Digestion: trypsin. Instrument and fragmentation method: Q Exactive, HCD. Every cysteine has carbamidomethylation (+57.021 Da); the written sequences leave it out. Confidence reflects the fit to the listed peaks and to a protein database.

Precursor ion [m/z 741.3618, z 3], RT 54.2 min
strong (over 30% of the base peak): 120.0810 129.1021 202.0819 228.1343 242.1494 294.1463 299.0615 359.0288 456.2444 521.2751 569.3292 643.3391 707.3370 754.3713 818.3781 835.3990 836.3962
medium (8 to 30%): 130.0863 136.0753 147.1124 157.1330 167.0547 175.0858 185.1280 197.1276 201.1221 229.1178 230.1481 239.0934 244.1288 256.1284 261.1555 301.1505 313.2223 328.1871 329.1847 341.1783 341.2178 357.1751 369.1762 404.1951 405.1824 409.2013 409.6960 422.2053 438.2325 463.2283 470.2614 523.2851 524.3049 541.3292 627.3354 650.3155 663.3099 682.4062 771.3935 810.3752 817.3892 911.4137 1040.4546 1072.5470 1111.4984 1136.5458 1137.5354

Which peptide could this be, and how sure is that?
* QALNLSNEQLAETFAEW(+15.99)NK | probable

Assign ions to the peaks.
120.0810: immonium F, 129.1021: y1-H2O, 130.0863: y1-NH3, 147.1124: y1, 244.1288: y2-NH3, 261.1555: y2, 463.2283: y3, 523.2851: b5-NH3, 627.3354: b6, 663.3099: y5, 810.3752: y6, 911.4137: y7, 1040.4546: y8, 1111.4984: y9

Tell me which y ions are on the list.
y1, y2, y3, y5, y6, y7, y8 and y9.

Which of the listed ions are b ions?
b6.